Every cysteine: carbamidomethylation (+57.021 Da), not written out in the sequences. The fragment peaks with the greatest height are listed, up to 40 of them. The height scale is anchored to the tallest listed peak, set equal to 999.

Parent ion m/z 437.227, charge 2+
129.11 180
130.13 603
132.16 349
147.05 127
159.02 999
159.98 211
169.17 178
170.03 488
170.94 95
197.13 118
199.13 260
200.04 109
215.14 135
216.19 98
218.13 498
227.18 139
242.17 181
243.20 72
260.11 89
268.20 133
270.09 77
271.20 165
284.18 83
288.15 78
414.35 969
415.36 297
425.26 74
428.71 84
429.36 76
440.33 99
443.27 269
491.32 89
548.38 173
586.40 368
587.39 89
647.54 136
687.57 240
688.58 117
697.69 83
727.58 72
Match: WTGDPVAK 99%
Mods: none; Chemical formula: C40H60N10O12; Calculated mass: 872.4392 Da; Cleavages seen: 5 of 7; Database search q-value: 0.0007; Precursor neutral mass: 872.439 Da
Peaks accounted for: 129.11 = y1-H2O | 130.13 = y1-NH3 | 147.05 = y1 | 218.13 = y2 | 260.11 = a2 | 270.09 = b2-H2O | 288.15 = b2 | 414.35 = y4 | 415.36 = y4 13C | 586.40 = y6 | 587.39 = y6 13C | 687.57 = y7 | 688.58 = y7 13C | 727.58 = b7

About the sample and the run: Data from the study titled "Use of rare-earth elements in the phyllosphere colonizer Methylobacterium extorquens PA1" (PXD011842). Sampled organism(s): Methylorubrum extorquens PA1. Sample details: strain: PA1; material: bacterial cells. Proteins were cut into peptides with trypsin. Spectra were recorded on Orbitrap Fusion using HCD fragmentation. The fragment scans are low resolution (about ±0.5 m/z).